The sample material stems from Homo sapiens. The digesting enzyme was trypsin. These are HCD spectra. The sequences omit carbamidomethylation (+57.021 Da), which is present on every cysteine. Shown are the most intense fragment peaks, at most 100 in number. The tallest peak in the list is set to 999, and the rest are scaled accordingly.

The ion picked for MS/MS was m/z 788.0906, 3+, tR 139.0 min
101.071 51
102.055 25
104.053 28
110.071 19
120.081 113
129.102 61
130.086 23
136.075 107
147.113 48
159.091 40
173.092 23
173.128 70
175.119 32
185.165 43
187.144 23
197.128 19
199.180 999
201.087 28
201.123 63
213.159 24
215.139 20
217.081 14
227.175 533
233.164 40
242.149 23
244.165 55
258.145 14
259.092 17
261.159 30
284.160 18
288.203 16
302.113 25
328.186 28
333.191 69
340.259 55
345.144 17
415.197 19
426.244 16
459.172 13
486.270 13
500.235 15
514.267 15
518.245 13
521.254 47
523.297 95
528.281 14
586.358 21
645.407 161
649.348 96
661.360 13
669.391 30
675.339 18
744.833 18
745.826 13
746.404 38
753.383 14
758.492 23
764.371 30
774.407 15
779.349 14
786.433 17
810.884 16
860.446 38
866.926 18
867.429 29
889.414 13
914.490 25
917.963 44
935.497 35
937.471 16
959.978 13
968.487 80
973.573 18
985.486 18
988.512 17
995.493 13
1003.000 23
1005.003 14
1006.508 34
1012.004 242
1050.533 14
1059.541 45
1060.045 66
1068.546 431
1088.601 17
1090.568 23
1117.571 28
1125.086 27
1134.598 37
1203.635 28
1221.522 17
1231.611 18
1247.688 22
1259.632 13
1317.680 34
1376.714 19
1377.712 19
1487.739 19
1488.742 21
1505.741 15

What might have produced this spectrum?
LILSTDTLEELKEIDKGMWK
How sure: high, 99%

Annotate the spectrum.
a2 = 199.180, b2 = 227.175, y18 2+ = 1068.546, y17 2+ = 1012.004, y5 = 649.348, y16 2+ = 968.487, internal LS-CO = 173.128, y2 = 333.191, y18-NH3 2+ = 1060.045, internal LS = 201.123, y1-H2O = 129.102, b3 = 340.259, y1 = 147.113, y4 = 521.254, y18-H2O 2+ = 1059.541, y15 2+ = 917.963, immonium W = 159.091, y14 2+ = 860.446, y9 = 1134.598, y8 = 1006.508, y6 = 764.371, immonium M = 104.053, y9-NH3 = 1117.571, y19 2+ = 1125.086, immonium E = 102.055, y1-NH3 = 130.086, internal TL-CO = 187.144, y17-H2O 2+ = 1003.000, y10 = 1247.688, y12-NH3 = 1488.742, internal TL = 215.139, internal TL-H2O = 197.128, y11 isotope = 1377.712, y12-H2O = 1487.739, y11 = 1376.714, internal EE = 259.092, internal KE = 258.145, y12 2+ = 753.383, internal TD = 217.081, y16-NH3 2+ = 959.978

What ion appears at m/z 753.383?
That peak, m/z 753.383, is y12 2+: the last 12 residues (EELKEIDKGMWK), charge 2+.

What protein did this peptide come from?
Ubiquinol-cytochrome c reductase complex assembly factor 2 (UQCC2, Q9BRT2), residues 90 to 109.

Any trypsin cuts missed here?
The missed-cleavage count is 2, with no cut after K12 and K16.

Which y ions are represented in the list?
y1, y2, y4, y5, y6, y8, y9, y10, y11, y12, y14, y15, y16, y17, y18 and y19.